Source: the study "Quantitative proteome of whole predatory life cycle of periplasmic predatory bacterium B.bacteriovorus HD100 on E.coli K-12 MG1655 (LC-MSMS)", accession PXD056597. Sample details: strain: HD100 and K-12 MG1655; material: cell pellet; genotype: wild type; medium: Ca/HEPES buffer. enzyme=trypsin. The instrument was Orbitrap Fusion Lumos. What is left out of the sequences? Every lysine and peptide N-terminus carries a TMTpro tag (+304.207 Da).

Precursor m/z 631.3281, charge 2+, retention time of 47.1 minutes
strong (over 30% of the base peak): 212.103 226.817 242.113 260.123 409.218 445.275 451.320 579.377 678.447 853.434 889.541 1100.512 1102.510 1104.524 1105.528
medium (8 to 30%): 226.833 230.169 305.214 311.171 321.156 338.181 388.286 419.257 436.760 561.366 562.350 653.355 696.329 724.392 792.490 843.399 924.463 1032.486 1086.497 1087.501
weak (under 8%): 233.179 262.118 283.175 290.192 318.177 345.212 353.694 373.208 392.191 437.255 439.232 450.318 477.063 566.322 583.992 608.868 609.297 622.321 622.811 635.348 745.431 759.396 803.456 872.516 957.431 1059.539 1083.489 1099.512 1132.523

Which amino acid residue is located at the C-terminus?
Arginine (R).

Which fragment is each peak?
y2 = 338.181, y3 = 409.218, y5 = 609.297, y6 = 696.329, y7 = 843.399, b1 = 419.257, b2 = 566.322, b3 = 653.355, b4 = 724.392, b5 = 853.434, b6 = 924.463, y2-17 = 321.156, y3-17 = 392.191, b3-18 = 635.348, parent-18^2+ = 622.321, parent-17^2+ = 622.811, tag ion = 305.214

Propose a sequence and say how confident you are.
* NFSAEAYR	99%

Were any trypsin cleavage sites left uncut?
None.